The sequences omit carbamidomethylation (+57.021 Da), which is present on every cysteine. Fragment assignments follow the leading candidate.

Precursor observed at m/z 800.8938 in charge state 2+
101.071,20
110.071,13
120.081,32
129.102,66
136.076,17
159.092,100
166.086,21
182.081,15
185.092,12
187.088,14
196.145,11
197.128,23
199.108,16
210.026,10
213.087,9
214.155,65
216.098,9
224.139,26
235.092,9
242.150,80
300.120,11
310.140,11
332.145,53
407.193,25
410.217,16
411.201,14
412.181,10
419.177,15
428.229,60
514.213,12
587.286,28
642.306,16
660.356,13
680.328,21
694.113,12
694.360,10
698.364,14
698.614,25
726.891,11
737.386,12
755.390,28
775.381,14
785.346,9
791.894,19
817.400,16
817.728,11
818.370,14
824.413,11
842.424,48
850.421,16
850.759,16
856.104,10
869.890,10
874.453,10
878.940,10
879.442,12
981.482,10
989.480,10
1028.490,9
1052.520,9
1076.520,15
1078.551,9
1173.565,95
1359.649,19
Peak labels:
* 159.092 = imm(W)
* 1173.565 = y11
* 242.150 = b2
* 214.155 = a2
* 428.229 = b3
* 332.145 = y3
* 587.286 = y11²⁺
* 224.139 = b2-H2O
* 680.328 = y12²⁺
* 101.071 = a1
* 791.894 = p-H2O²⁺
* 1359.649 = y12
* 410.217 = b3-H2O
* 199.108 = internal-PT
* 642.306 = internal-PSDVDK
* 1076.520 = y10
* 419.177 = y4
* 411.201 = b3-NH3
* 775.381 = y7
* 660.356 = y6
* 514.213 = internal-PSDVD
* 185.092 = internal-PS
* 300.120 = internal-PSD
* 989.480 = y9
* 874.453 = y8
* 235.092 = y2
First choice: QLWPSDVDKLSPTD
Confidence in the match: near certain
Other candidates: none found
Modifications: none; Matched intensity: 55%; Bonds covered: 10 of 13; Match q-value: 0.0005; Protein match: 2',3'-cyclic-nucleotide 3'-phosphodiesterase (CNP, P09543); Measured neutral mass: 1599.773 Da; Peptide ends: one end was not made by the enzyme; Residues whose order the peaks leave open: Q1-L2, K9-L10, T13-D14

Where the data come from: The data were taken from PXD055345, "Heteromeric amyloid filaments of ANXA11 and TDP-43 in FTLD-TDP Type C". The material is from Homo sapiens. Sarkosyl-insoluble filaments were extracted from cortex of individuals with FTLD-TDP Type C and analysed by chymotryptic peptide mass spectrometry. The aim was to identify the proteins that make up the filaments, including ANXA11 together with TDP-43. Runs are STAGE-tip peptide fractions from two individuals. Sample details: material: prefrontal cortex, sarkosyl-insoluble filament extract; clinical group: FTLD-TDP type C; extract: sarkosyl-insoluble, chymotrypsin digest; fraction: 3. The digesting enzyme was chymotrypsin. Acquisition details: instrument Q Exactive Plus, fragmentation HCD.